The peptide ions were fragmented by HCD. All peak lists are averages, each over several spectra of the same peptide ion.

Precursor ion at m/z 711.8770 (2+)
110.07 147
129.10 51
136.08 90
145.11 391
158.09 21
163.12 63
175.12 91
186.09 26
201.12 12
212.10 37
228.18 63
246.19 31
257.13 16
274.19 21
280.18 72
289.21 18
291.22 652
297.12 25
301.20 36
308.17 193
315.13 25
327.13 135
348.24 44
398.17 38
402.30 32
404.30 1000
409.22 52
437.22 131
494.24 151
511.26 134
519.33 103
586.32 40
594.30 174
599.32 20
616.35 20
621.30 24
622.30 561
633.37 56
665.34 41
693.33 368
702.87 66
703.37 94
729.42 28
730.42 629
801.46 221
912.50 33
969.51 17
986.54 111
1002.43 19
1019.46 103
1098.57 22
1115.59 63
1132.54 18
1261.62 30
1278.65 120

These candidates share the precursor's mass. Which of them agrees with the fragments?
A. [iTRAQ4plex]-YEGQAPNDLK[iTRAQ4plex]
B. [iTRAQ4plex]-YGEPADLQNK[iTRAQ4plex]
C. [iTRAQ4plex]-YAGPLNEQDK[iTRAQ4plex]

Candidate A: [iTRAQ4plex]-YEGQAPNDLK[iTRAQ4plex].

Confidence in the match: 99%
Identified fragments: 136.08: imm Y | 145.11: cleaved tag | 158.09: GQ-CO internal | 186.09: GQ internal | 212.10: PN internal | 257.13: GQA internal | 274.19: y1-NH3 | 280.18: a1 | 291.22: y1 | 297.12: EGQ-H2O internal | 308.17: b1 | 315.13: EGQ internal | 327.13: PND internal | 398.17: APND internal | 404.30: y2 | 409.22: a2 | 437.22: b2 | 494.24: b3 | 519.33: y3 | 594.30: a4 | 616.35: y4-NH3 | 622.30: b4 | 633.37: y4 | 665.34: a5 | 693.33: b5 | 702.87: p-H2O++ | 703.37: p-NH3++ | 730.42: y5 | 801.46: y6 | 912.50: y7-NH3 | 969.51: y8-NH3 | 986.54: y8 | 1002.43: b8-NH3 | 1019.46: b8 | 1098.57: y9-NH3 | 1115.59: y9 | 1132.54: b9